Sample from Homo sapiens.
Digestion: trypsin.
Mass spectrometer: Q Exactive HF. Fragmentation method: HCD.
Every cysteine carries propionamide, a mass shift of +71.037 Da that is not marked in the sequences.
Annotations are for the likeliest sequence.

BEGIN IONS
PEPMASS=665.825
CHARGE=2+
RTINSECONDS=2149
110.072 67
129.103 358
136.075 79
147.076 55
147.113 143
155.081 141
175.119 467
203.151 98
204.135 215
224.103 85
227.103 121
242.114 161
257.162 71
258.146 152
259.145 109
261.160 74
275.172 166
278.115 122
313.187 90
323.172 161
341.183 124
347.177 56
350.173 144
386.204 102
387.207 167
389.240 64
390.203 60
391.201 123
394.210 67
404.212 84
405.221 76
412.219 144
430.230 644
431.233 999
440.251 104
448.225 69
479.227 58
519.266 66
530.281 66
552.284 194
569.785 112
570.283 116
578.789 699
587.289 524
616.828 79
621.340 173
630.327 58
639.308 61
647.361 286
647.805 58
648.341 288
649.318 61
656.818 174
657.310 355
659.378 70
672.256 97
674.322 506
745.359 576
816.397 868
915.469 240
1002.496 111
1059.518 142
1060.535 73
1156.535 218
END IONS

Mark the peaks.
147.076  a2
155.081  internal PG
175.119  y1
224.103  internal SPG-H2O
242.114  internal SPG
258.146  internal SVA
341.183  internal PGSV
412.219  internal PGSVA
569.785  y14-H2O²⁺
570.283  y14-H2O²⁺+i
578.789  y14²⁺
587.289  y7
639.308  b8-H2O
656.818  p-H2O²⁺
674.322  y8
745.359  y9
816.397  y10
915.469  y11
1002.496  y12
1059.518  y13

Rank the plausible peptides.
SSPGSVAASPSGGGGR (prob. 99%)

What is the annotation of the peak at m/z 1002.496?
m/z 1002.496 represents y12, namely the last 12 residues (SVAASPSGGGGR), charge 1+.

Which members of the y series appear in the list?
y1, y7, y8, y9, y10, y11, y12, y13 and y14.

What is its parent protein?
Oxysterol-binding protein-related protein 10 (OSBPL10, Q9BXB5), residues 56 to 71.

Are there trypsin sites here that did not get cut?
No, none.